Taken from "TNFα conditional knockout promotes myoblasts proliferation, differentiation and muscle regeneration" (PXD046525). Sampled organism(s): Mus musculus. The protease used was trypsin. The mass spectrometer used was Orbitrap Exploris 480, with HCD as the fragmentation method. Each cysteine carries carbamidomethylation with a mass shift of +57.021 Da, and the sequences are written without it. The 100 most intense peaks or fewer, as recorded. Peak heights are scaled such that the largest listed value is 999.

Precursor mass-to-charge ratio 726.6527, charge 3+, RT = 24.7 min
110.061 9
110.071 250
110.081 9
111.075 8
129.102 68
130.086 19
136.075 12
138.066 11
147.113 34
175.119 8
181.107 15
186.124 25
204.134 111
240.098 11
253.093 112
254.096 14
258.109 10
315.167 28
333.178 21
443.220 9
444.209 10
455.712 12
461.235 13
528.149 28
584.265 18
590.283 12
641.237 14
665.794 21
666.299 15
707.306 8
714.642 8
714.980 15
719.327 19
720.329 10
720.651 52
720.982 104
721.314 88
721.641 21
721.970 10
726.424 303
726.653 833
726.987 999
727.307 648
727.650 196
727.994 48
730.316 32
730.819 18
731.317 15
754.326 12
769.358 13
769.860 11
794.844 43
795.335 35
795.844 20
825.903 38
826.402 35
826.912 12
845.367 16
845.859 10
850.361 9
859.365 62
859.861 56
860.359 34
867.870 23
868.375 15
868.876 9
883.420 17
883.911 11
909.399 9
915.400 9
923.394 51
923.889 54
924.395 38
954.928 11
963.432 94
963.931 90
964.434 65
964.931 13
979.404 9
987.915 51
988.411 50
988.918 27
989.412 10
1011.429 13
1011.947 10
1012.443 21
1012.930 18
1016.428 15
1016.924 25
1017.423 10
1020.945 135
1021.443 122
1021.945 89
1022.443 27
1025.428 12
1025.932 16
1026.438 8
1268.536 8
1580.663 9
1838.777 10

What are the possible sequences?
HDCDLLREQYEEEQEGK
Reliability: near certain
Not ruled out: none

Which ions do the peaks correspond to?
110.071  H immonium
111.075  H immonium iso1
129.102  y1-H2O
130.086  y1-NH3
136.075  Y immonium
147.113  y1
186.124  y2-H2O
204.134  y2
240.098  EQ-H2O internal
253.093  b2
254.096  b2 iso1
258.109  EQ internal
315.167  y3-H2O
333.178  y3
443.220  y4-H2O
444.209  y4-NH3
455.712  b7^2
461.235  y4
528.149  b4
584.265  b9^2
590.283  y5
641.237  b5
665.794  b10^2
666.299  b10^2 iso1
719.327  y6
720.329  y6 iso1
720.651  p-H2O^3
720.982  p-NH3^3
721.314  p-NH3^3 iso1
726.653  p^3
726.987  p^3 iso1
730.316  b11^2
730.819  b11^2 iso1
731.317  b11^2 iso2
754.326  b6
769.358  y12^2
769.860  y12^2 iso1
794.844  b12^2
825.903  y13^2
826.402  y13^2 iso1
850.361  b13-H2O^2
859.365  b13^2
859.861  b13^2 iso1
860.359  b13^2 iso2
883.420  y14^2
923.394  b14^2
923.889  b14^2 iso1
924.395  b14^2 iso2
954.928  y15-NH3^2
963.432  y15^2
963.931  y15^2 iso1
964.434  y15^2 iso2
964.931  y15^2 iso3
979.404  b15-NH3^2
987.915  b15^2
988.411  b15^2 iso1
988.918  b15^2 iso2
989.412  b15^2 iso3
1011.429  y8
1011.947  y16-H2O^2
1012.443  y16-NH3^2
1016.428  b16^2
1016.924  b16^2 iso1
1017.423  b16^2 iso2
1020.945  y16^2
1021.443  y16^2 iso1
1021.945  y16^2 iso2
1022.443  y16^2 iso3
1268.536  y10